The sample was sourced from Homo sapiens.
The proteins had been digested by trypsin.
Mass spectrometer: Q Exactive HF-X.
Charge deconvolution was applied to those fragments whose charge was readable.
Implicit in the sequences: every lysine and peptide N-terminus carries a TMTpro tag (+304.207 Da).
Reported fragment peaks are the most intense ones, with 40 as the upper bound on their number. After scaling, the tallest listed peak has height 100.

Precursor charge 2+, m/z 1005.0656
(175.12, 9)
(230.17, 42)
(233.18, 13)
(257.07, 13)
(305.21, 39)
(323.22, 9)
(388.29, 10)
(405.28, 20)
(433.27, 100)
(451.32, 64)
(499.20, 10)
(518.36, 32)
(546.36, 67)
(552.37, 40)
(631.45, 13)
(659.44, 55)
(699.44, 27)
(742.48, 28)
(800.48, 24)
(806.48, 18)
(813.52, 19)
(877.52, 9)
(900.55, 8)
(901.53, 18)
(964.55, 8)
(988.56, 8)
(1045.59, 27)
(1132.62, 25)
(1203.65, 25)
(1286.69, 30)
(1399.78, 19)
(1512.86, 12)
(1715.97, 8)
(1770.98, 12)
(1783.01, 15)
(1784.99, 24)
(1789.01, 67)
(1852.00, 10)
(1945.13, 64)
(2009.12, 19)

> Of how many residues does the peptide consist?
Its length is 13 residues.

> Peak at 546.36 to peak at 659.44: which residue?
Subtraction gives 113.08, which matches the residue mass of leucine or isoleucine (L/I) (113.08).

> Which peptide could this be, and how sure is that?
QILM(+15.99)ASGSTTFTK
Reliability: 0.99

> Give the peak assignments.
b1 433.27 | b2 546.36 | y1 451.32 | b3 659.44 | y2 552.37 | cleaved tag 305.21 | a2 518.36 | y10-CH4SO 1286.69 | b4-CH4SO 742.48 | y7 1045.59 | y3 699.44 | y9 1203.65 | y8 1132.62 | y4 800.48 | a1 405.28 | parent 2009.12 | y11-CH4SO 1399.78 | b5-CH4SO 813.52 | b4 806.48 | y5 901.53 | a3 631.45 | y12-CH4SO 1512.86 | b5 877.52 | b6-CH4SO 900.55 | b6 964.55 | y6 988.56